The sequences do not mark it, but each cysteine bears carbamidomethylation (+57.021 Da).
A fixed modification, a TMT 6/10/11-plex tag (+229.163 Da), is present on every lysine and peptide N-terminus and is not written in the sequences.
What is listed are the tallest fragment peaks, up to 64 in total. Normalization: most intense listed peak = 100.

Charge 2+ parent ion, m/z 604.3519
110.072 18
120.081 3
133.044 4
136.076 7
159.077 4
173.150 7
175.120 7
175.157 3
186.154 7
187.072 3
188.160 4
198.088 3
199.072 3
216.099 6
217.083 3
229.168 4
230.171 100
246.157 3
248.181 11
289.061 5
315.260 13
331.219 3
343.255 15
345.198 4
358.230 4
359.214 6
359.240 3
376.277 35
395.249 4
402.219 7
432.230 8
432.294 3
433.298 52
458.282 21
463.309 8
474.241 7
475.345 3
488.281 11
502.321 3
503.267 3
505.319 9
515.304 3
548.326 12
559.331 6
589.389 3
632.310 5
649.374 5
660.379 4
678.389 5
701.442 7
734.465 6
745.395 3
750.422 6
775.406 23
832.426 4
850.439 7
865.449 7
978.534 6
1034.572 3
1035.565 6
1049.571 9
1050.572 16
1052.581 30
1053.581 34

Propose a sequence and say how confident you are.
1) IN[Deamidated]TTN[Deamidated]GK (0.99)

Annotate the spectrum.
  230.17 cleaved tag
  315.26 a1
  343.26 b1
  376.28 y1
  433.30 y2
  458.28 b2
  548.33 y3
  559.33 b3
  649.37 y4
  660.38 b4
  750.42 y5
  775.41 b5
  832.43 b6
  865.45 y6

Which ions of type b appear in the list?
b1, b2, b3, b4, b5 and b6.

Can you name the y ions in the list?
y1, y2, y3, y4, y5 and y6.

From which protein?
Interleukin-6 receptor subunit alpha (Il6ra, P22272), residues 149 to 155.

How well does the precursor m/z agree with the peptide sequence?
Error in ppm: +2.6 (calculated m/z 604.3504).